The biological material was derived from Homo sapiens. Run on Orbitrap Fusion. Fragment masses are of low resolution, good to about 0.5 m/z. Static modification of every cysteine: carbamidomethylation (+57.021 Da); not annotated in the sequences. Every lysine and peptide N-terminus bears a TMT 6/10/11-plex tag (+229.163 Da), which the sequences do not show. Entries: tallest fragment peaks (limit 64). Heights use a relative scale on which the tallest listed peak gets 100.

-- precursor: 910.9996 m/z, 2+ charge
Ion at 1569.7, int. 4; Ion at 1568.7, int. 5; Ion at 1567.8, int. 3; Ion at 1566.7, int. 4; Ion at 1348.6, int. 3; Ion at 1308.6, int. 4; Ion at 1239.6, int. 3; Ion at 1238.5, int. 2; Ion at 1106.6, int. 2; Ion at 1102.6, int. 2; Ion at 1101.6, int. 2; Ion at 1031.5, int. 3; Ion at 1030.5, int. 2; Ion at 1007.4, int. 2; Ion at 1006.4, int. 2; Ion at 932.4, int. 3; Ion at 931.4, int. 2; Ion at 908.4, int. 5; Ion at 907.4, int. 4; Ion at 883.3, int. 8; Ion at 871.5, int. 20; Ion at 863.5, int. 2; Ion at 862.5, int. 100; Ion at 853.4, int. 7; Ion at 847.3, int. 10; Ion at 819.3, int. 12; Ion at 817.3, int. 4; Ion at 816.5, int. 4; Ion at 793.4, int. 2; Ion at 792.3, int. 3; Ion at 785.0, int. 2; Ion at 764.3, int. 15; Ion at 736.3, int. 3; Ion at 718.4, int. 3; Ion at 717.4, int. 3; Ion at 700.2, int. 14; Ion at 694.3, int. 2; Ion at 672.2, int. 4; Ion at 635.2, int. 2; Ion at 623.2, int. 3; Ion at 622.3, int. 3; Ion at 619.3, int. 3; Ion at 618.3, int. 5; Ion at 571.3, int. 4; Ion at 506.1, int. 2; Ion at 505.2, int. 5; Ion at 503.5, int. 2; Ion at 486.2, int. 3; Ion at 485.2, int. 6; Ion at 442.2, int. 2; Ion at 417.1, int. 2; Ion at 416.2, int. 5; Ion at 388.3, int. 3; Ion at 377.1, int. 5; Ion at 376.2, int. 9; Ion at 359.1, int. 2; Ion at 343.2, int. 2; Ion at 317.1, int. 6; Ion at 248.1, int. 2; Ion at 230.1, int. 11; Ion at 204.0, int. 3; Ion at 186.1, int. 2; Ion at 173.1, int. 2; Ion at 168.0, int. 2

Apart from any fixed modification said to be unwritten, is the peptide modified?
Yes, phosphorylation on S3.

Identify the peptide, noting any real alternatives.
SVS[+79.9663]HAVDVVLEK
Confidence in the match: high
Lower-ranked matches: -

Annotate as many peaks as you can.
376.2 y1
505.2 y2
618.3 y3
717.4 y4
816.5 y5
931.4 y6
1030.5 y7
1101.6 y8
317.1 b1
416.2 b2
359.1 y1-17
485.2 b3-98
622.3 b4-98
792.3 b6-98
907.4 b7-98
1006.4 b8-98
388.3 a2
862.5 p-98^2
417.1 b2 iso1
793.4 b6-98 iso1